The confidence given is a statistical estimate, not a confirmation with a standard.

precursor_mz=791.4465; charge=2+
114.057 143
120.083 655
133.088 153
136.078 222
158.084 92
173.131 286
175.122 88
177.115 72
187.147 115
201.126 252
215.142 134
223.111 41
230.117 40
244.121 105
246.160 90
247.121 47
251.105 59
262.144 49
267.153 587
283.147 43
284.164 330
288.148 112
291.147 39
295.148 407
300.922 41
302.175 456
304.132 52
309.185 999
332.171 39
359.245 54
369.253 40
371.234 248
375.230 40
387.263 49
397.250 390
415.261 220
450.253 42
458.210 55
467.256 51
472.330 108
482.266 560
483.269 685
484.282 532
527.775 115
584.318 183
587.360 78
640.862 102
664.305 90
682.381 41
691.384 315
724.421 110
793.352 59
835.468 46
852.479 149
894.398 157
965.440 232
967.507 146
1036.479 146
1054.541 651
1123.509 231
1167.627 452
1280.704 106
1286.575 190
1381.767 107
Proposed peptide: SITIISDQHDLIAR
Posterior probability: 99%
Modified residues: none
Molecular formula: C68H116N20O23
Theoretical neutral mass: 1580.8522 Da
From protein: YitT family protein (CKN69_12715, A0A2R8A271)
Protein positions: 196-209
Organism: Carnobacterium divergens
Precursor neutral mass: 1580.878 Da
Explained peaks:
114.057 143 ?
120.083 655 ?
133.088 153 ?
136.078 222 ?
158.084 92 ?
173.131 286 a2
175.122 88 y1
177.115 72 ?
187.147 115 ?
201.126 252 b2
215.142 134 ?
223.111 41 ?
230.117 40 ?
244.121 105 ?
246.160 90 y2
247.121 47 ?
251.105 59 ?
262.144 49 ?
267.153 587 ?
283.147 43 ?
284.164 330 b3-H2O
288.148 112 ?
291.147 39 ?
295.148 407 ?
300.922 41 ?
302.175 456 b3
304.132 52 ?
309.185 999 ?
332.171 39 ?
359.245 54 y3
369.253 40 ?
371.234 248 ?
375.230 40 ?
387.263 49 a4
397.250 390 b4-H2O
415.261 220 b4
450.253 42 ?
458.210 55 ?
467.256 51 ?
472.330 108 y4
482.266 560 ?
483.269 685 ?
484.282 532 ?
527.775 115 y9 2+
584.318 183 y10 2+
587.360 78 y5
640.862 102 y11 2+
664.305 90 ?
682.381 41 y12-H2O 2+
691.384 315 y12 2+
724.421 110 y6
793.352 59 ?
835.468 46 ?
852.479 149 y7
894.398 157 ?
965.440 232 ?
967.507 146 y8
1036.479 146 ?
1054.541 651 y9
1123.509 231 ?
1167.627 452 y10
1280.704 106 y11
1286.575 190 ?
1381.767 107 y12
Probably co-isolated: FFYSAATEC(cam)ELDK (2+), giving 262.14 is y2 | 295.15 is b2 | 375.23 is y3 | 458.21 is b3 | 664.31 is y5 | 793.35 is y6 | 894.40 is y7 | 965.44 is y8 | 1036.48 is y9 | 1123.51 is y10 | 1286.58 is y11

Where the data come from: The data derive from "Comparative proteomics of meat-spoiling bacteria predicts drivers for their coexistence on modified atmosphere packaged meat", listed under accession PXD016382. Sample conditions: material: bacterial cells; medium: meat simulation medium; time: exponential growth phase. The protease used was trypsin. Instrument used: Q Exactive HF-X. Fragmentation used: HCD.